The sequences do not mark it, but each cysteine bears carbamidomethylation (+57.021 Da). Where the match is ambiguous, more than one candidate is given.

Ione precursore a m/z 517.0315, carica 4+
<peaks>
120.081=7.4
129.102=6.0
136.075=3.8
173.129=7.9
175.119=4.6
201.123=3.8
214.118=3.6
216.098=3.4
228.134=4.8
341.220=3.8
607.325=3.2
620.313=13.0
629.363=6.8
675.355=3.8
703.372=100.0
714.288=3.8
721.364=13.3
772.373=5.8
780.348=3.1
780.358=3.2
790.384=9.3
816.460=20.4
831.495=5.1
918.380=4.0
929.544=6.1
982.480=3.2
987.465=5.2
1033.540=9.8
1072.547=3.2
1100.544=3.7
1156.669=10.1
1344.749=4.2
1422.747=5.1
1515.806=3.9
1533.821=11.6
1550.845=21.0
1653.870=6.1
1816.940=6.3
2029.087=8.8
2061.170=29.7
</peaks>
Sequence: TRTFNTSTGGLLLPSDTKR
Reliability: fairly confident
Elemental formula: C88H149N27O30; Monoisotopic mass: 2064.0964 Da; Error: +0.3 ppm; Matched intensity: 54%; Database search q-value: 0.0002; Protein: X-ray repair cross-complementing protein 6 (XRCC6, P12956); Location: 300-318; Organism: Homo sapiens; Neutral mass: 2064.097 Da; Order not fixed by the main ion series: T1-N5, G9-L11, P14-K18
Assignments: 175.119 y1; 703.372 y6; 816.460 y7; 929.544 y8; 1156.669 y11; 629.363 y12++; 1344.749 y13; 620.313 b5; 721.364 b6; 790.384 b7-H2O; 216.098 NT internal; 228.134 GGL internal; 341.220 GGLL internal; 120.081 immonium F

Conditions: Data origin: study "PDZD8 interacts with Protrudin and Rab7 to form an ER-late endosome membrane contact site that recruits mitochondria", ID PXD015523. Sampled organism(s): Homo sapiens. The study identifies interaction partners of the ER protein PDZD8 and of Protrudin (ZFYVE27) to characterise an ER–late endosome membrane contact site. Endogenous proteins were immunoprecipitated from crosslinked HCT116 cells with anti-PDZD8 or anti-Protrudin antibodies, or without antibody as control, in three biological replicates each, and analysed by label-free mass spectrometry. The proteins were cleaved with trypsin. Acquired on Q Exactive Plus. Fragments with a clear isotope pattern were recalculated as singly charged ions.